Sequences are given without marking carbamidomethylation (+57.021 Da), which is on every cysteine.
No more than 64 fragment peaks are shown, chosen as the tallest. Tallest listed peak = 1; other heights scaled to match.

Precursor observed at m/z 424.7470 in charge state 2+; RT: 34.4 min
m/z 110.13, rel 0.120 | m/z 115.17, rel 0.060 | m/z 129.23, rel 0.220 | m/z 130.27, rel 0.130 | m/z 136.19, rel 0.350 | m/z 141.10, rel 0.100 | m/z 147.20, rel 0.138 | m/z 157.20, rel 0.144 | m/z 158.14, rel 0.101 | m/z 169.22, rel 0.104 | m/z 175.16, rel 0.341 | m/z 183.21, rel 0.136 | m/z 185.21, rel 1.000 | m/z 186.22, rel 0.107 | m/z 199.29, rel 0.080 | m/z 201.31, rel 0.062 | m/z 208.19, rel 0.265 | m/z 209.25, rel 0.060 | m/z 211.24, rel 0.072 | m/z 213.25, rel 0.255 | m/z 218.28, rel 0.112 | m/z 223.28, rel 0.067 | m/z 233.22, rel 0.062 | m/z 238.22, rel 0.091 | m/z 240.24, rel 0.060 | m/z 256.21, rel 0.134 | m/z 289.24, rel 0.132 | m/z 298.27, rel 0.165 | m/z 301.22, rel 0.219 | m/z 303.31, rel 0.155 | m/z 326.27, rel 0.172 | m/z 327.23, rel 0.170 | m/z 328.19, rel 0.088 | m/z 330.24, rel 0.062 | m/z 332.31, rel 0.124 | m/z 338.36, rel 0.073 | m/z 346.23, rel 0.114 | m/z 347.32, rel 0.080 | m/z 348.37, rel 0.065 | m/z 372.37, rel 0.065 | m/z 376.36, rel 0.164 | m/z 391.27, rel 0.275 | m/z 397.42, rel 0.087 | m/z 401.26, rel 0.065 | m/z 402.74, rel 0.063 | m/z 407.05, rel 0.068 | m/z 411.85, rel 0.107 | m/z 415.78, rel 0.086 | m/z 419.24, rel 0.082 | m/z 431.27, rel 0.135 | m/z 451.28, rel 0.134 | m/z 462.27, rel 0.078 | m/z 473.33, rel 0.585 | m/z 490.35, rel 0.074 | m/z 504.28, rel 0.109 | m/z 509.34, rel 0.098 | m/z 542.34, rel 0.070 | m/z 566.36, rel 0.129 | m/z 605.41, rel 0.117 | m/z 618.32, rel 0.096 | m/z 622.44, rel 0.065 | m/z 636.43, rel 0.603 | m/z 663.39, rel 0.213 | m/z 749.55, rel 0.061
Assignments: y1 147.20, y2 218.28, y3 289.24, y5 473.33, y6 636.43, y7 749.55, b2 213.25, y1-H2O 129.23, b5-H2O 542.34, a2 185.21, b3 or y4 376.36, precursor-H2O²⁺ 415.78, imm Y 136.19
Possible identities:
#1 VIYPSAAK	0.99
Mods: none | Elemental formula: C40H65N9O11 | Mass error: -1.1 ppm | Cleavages seen: 6 of 7 | Measured neutral mass: 847.479 Da | Residues whose order the peaks leave open: P4-S5

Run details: Recorded for this sample: organism: Salmonella enterica serovar Typhimurium; material: cells; medium: M9CA medium with glucose. The peptides result from digestion with trypsin. MS used: Orbitrap Fusion Lumos. Fragment masses are of low resolution, good to about 0.5 m/z.